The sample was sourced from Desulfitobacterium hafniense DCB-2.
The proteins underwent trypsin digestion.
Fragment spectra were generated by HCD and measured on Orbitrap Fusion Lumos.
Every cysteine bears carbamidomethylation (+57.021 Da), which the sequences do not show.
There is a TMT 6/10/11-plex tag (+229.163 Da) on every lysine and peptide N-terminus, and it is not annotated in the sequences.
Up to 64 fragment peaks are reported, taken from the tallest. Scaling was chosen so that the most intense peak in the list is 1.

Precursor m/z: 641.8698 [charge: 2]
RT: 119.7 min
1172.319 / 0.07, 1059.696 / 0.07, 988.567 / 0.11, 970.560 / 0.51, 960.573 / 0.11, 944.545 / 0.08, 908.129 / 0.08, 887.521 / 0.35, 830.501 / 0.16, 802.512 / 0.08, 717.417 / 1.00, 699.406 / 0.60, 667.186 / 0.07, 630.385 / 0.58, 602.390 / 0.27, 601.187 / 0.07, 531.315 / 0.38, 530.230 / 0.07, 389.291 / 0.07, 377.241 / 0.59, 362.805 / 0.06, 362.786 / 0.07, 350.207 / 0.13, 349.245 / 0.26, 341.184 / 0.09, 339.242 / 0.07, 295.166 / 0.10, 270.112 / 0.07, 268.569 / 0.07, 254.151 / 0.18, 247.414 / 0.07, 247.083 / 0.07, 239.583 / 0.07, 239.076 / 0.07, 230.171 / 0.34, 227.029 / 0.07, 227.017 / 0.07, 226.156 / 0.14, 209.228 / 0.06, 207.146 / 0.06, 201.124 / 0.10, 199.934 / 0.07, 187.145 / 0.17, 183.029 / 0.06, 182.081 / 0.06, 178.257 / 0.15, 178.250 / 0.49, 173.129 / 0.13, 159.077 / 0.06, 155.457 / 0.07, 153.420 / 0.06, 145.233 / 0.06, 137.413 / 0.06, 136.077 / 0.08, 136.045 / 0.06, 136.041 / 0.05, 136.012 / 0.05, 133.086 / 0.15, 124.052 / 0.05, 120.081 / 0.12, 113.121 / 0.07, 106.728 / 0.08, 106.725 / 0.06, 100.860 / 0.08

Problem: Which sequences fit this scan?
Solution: FPGVSLGTIY
Match confidence: near certain

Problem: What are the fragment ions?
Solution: b(5) = 717.417 | b(5)-H2O = 699.406 | b(1) = 377.241 | b(4) = 630.385 | b(8)-H2O = 970.560 | b(3) = 531.315 | b(7) = 887.521 | whole tag = 230.171 | a(4) = 602.390 | a(1) = 349.245 | int. PGV = 254.151 | b(6) = 830.501 | int. SL-CO = 173.129 | F immonium = 120.081 | a(8) = 960.573 | b(8) = 988.567 | y(2) = 295.166 | int. SL = 201.124 | int. PGVS = 341.184 | Y immonium = 136.077 | y(1) = 182.081 | int. GT = 159.077